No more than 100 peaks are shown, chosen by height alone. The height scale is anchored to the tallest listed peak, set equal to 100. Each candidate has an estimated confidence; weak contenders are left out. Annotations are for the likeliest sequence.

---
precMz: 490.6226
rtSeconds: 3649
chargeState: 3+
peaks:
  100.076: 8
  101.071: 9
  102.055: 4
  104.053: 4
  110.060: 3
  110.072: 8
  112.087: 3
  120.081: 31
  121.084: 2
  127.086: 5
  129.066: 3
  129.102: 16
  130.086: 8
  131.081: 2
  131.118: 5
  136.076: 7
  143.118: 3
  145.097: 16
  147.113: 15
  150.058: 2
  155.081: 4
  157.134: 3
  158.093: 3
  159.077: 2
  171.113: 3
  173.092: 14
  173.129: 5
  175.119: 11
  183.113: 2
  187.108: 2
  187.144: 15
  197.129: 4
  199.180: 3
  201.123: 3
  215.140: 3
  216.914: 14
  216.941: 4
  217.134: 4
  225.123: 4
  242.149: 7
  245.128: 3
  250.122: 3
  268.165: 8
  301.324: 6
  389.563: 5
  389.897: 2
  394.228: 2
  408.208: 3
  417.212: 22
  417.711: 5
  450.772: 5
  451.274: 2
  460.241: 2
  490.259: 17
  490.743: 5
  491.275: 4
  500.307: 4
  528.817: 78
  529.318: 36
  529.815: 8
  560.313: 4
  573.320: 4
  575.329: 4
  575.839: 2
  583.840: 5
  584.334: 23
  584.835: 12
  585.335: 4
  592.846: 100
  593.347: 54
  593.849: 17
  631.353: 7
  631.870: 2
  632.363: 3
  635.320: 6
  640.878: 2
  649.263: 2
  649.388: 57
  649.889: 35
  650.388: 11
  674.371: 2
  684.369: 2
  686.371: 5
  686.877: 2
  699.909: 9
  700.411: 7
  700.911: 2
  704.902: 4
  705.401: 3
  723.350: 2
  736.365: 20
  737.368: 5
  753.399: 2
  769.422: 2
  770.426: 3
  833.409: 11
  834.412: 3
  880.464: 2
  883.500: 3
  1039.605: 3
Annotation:
175.119 y1
560.313 y5
631.353 y6
394.228 y7++
450.772 y8++
500.307 y9++
528.817 y10++
592.846 y11++
649.388 y12++
699.909 y13++
173.092 b2
158.093 y1-NH3
770.426 y7-NH3
1039.605 y10-NH3
583.840 y11-H2O++
584.334 y11-NH3++
640.878 y12-NH3++
155.081 b2-H2O
268.165 b3-H2O
145.097 a2
129.066 internal-AG
187.144 internal-TI-CO
197.129 internal-TI-H2O
215.140 internal-TI
242.149 internal-IQ
101.071 Q immonium
112.087 R-NH3 immonium
451.274 y8++ M+1
529.318 y10++ M+1
529.815 y10++ M+2
584.835 y11-NH3++ M+1
585.335 y11-NH3++ M+2
593.347 y11++ M+1
593.849 y11++ M+2
649.889 y12++ M+1
650.388 y12++ M+2
700.411 y13++ M+1
700.911 y13++ M+2
Peptide call: ATIQGVLRAGSQLR
Certainty: confident
Competing matches: none
Formula: C62H112N22O19
Monoisotopic mass: 1468.8474 Da
Precursor error: -1.0 ppm
Intensity explained: 63%
Bonds covered: 10 of 13
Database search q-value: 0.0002
From protein: AP-2 complex subunit alpha-1 (Ap2a1, P17426)
Organism: Mus musculus
Neutral mass: 1468.846 Da
Stretches of unproven order: G10-L13

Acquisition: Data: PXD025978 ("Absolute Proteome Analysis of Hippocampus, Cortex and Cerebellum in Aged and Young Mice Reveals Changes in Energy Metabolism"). Species: Mus musculus. The sample: strain: C57BL/10J; extract: SDS lysate, MED FASP LysC and trypsin digest. Digestion: trypsin. MS instrument: Q Exactive HF | fragmentation: HCD.